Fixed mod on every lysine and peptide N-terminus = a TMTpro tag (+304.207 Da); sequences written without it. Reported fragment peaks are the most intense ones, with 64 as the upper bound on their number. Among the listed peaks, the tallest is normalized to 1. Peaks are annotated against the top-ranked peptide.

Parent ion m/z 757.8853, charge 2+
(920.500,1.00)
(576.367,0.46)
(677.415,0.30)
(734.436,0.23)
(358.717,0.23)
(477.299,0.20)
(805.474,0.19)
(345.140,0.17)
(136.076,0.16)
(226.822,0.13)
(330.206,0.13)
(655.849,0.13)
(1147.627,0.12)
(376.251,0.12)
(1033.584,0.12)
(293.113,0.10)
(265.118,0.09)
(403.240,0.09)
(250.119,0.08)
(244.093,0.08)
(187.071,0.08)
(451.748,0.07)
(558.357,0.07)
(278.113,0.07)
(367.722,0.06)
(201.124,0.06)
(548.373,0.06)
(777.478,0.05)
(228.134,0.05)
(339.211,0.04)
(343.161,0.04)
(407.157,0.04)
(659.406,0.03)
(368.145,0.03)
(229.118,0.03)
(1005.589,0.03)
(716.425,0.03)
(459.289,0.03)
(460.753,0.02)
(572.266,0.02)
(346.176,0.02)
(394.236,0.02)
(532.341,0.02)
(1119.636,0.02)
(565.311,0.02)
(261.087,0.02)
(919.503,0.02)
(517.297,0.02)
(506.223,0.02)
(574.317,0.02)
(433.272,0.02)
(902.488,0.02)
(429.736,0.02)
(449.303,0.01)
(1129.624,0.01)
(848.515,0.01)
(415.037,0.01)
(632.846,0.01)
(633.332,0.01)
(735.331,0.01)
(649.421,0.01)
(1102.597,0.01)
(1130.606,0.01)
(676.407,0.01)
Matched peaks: 368.15 y(3); 376.25 b(1); 477.30 b(2); 576.37 b(3); 677.42 b(4); 734.44 b(5); 805.47 b(6); 920.50 b(7); 1033.58 b(8); 1147.63 b(9); 187.07 y(2)-H2O; 459.29 b(2)-H2O; 558.36 b(3)-H2O; 659.41 b(4)-H2O; 716.43 b(5)-H2O; 902.49 b(7)-H2O; 1129.62 b(9)-H2O; 1130.61 b(9)-NH3; 449.30 a(2); 548.37 a(3); 649.42 a(4); 777.48 a(6); 1005.59 a(8); 1119.64 a(9); 201.12 int. TV; 228.13 int. LN; 229.12 int. DL; 244.09 int. GAD; 250.12 int. NY-CO; 265.12 int. YE-CO; 278.11 int. NY; 293.11 int. YE; 343.16 int. DLN; 345.14 int. TGAD; 407.16 int. NYE; 506.22 int. DLNY; 136.08 immonium Y
Call: ATVTGADLNYEG
Estimated probability: 0.99
Mods: only the fixed ones; Elemental formula: C59[13C]7H104N14[15N]2O24; Calculated monoisotopic mass: 1513.7585 Da; Precursor error: -1.6 ppm; Cleavages seen: 9 of 11; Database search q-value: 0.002; Neutral mass: 1513.756 Da; Order not fixed by the main ion series: Y10-G12

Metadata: Proteins were cut into peptides with trypsin. Instrument | Orbitrap Fusion Lumos.